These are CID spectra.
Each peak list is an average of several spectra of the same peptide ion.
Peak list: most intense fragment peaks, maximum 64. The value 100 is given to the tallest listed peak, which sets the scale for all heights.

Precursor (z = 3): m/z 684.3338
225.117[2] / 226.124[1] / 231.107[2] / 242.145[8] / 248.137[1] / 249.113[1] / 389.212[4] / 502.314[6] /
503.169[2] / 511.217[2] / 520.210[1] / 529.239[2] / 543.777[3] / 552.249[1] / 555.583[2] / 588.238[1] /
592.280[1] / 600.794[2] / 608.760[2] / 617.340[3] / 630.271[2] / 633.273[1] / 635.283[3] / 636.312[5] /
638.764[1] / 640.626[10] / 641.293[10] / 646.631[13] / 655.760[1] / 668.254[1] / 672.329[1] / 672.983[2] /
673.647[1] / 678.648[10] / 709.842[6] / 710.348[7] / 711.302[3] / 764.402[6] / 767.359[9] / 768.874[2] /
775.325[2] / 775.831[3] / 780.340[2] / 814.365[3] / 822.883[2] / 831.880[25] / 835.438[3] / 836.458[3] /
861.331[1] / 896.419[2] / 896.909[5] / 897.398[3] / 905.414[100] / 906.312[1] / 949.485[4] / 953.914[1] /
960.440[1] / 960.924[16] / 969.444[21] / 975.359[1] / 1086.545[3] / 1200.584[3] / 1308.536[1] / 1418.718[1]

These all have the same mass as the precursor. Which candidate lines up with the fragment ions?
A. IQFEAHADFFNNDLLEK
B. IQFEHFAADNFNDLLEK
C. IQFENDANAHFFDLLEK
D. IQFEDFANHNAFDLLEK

D (IQFEDFANHNAFDLLEK). Match counts for b and y ions: 9 for A, 9 for B, 11 for C and 21 for D.

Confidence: confident
Peak assignments: 905.414 = y15++, 831.880 = b14++, 969.444 = y16++, 960.924 = y16-NH3++, 646.631 = y16+++, 678.648 = prec-NH3+++, 767.359 = y13++, 242.145 = b2+, 710.348 = y12++ iso1, 709.842 = y12++, 502.314 = y4+, 764.402 = y6+, 896.909 = y15-NH3++, 636.312 = y11++, 949.485 = y8+, 389.212 = b3+, 897.398 = y15-NH3++ iso1, 1086.545 = y9+, 543.777 = y9++, 635.283 = b11-H2O++, 835.438 = y7+, 617.340 = y5+, 775.831 = b13++ iso1, 1200.584 = y10+, 225.117 = b2-NH3+, 600.794 = y10++, 896.419 = y15-H2O++, 775.325 = b13++, 608.760 = b10++, 780.340 = b6+, 960.440 = y16-H2O++, 633.273 = b5+, 592.280 = y10-NH3++